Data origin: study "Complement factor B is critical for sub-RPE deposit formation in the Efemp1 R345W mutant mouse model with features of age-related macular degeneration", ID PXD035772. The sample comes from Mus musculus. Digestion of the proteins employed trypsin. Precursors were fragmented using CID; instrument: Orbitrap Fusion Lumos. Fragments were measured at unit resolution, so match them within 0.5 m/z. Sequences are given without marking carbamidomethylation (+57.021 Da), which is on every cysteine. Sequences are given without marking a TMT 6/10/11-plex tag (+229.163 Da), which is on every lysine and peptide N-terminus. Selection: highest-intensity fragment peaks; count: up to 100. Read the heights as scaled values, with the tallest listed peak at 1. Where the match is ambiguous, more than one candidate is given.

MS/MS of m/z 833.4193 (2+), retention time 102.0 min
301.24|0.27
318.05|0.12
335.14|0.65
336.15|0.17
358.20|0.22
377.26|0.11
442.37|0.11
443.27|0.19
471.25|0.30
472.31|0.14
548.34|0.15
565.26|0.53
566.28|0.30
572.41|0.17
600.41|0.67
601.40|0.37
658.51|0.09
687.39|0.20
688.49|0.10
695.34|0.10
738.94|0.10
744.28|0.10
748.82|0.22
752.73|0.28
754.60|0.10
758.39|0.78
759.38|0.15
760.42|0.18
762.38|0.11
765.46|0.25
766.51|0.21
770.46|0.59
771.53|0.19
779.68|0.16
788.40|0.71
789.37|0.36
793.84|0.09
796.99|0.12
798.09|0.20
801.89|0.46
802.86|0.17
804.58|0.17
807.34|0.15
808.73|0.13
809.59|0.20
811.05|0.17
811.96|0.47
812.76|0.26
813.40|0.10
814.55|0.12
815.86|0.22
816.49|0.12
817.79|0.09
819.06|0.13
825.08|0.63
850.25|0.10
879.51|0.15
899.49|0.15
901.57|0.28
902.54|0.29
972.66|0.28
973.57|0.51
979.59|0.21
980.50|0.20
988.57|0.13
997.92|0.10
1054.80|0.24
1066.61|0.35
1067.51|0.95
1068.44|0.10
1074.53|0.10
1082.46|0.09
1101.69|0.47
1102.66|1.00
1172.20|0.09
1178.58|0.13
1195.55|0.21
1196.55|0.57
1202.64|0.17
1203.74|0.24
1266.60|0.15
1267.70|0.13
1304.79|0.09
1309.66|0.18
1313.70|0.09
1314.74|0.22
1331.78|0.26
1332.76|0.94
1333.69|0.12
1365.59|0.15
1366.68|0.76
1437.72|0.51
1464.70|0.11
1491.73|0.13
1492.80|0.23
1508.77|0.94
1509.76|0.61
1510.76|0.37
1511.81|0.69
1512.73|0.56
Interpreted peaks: 301.24 = b1+ | 335.14 = y2+ | 358.20 = b2+ | 443.27 = a3+ | 471.25 = b3+ | 565.26 = y4+ | 572.41 = a4+ | 600.41 = b4+ | 687.39 = b5+ | 688.49 = b5+ isotope | 765.46 = y6+ | 770.46 = b6-H2O+ | 771.53 = b6-H2O+ isotope | 788.40 = b6+ | 789.37 = b6+ isotope | 901.57 = b7+ | 972.66 = b8+ | 979.59 = y8+ | 1066.61 = y9+ | 1101.69 = b9+ | 1178.58 = y10-NH3+ | 1195.55 = y10+ | 1202.64 = b10+ | 1313.70 = b11-H2O+ | 1331.78 = b11+ | 1365.59 = y12+ | 1491.73 = b12+
Shortlist:
#1 AGLESTLAETECR (99%)
Bonds covered: 12 of 12
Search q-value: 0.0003
From protein: Keratin, type I cytoskeletal 13 (Krt13, P08730)
Taxon: Mus musculus